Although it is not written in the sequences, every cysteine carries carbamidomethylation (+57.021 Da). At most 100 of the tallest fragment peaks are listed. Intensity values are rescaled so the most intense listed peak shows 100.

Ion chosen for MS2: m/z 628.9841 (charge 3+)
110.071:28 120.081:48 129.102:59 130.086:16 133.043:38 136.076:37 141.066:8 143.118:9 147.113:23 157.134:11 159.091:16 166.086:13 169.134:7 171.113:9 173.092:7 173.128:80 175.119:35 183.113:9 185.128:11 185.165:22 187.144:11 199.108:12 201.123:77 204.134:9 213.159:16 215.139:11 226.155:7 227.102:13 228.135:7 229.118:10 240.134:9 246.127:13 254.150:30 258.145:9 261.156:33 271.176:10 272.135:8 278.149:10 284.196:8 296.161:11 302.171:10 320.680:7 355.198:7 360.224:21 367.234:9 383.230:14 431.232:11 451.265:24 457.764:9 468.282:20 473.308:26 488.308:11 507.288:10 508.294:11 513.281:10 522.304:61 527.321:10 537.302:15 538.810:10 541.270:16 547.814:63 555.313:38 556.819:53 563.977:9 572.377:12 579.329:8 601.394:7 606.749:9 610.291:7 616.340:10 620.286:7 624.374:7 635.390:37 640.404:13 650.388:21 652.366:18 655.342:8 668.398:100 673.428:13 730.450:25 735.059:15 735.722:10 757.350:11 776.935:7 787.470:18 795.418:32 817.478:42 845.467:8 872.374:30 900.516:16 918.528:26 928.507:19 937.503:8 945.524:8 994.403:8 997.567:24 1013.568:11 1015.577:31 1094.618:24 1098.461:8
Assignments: 147.113 y1 +K | 488.308 y4 +LVE | 601.394 y5 +I | 787.470 y6 +W | 1013.568 y8 +PE | 507.288 y8(2+) | 272.135 b2 +RD | 541.270 b5 +PTA | 757.350 b7 +SE | 872.374 b8 +D | 1098.461 b10 +PE | 129.102 y1-18 | 130.086 y1-17 | 258.145 y2-18 | 610.291 b6-18 | 513.281 a5 | 159.091 W immonium
Candidate sequences:
1. RDPTASEDPEWILVEK: 90%
Modifications: none; Error: +2.1 ppm; Explained intensity: 14%; Bond coverage: 8 of 15; Neutral mass: 1883.930 Da

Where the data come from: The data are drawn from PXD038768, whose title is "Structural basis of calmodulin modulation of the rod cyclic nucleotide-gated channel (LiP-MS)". The sample was obtained from Bos taurus. Sample conditions: material: rod outer segment membranes. Proteins were digested with trypsin. Instrument: Orbitrap Exploris 480; fragmentation: HCD.